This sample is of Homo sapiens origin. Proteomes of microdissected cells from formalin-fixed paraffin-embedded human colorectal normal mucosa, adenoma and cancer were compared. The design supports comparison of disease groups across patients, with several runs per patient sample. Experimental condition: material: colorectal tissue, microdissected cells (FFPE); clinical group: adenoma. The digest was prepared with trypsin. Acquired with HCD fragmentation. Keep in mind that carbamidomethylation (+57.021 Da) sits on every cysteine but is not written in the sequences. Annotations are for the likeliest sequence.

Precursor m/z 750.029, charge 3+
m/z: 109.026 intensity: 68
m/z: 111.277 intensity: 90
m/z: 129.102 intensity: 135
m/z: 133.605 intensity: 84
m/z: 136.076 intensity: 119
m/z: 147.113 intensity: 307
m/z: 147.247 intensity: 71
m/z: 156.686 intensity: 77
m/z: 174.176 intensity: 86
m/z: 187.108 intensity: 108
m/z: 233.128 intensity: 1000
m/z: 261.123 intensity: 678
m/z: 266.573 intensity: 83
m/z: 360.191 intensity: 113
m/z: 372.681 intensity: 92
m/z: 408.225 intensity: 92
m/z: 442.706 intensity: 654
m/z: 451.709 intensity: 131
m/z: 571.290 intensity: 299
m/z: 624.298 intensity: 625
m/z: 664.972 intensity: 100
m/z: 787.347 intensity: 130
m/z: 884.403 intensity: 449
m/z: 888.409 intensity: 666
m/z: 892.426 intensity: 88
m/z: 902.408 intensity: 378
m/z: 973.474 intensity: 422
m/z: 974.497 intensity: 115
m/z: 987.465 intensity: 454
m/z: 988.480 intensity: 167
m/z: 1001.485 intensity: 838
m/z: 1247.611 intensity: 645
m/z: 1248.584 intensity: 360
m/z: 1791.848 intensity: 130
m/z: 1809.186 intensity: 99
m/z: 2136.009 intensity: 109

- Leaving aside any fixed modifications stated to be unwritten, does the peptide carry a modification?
  No, none.

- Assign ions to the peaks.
  147.113 → y1 +K
408.225 → y3 +NF
571.290 → y4 +Y
787.347 → y6 +TD
888.409 → y7 +T
987.465 → y8 +V
1247.611 → y10 +PY
624.298 → y10++
372.681 → b6++
902.408 → b8 +GT
451.709 → b8++
1001.485 → b9 +V
129.102 → y1-H2O
884.403 → b8-H2O
442.706 → b8-H2O++
233.128 → int PY-CO
261.123 → int PY
360.191 → int VPY
136.076 → Imm-Y

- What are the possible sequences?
  CQRGIEGTVPYVTTDYNFK
Certainty: 0.99
Not ruled out: -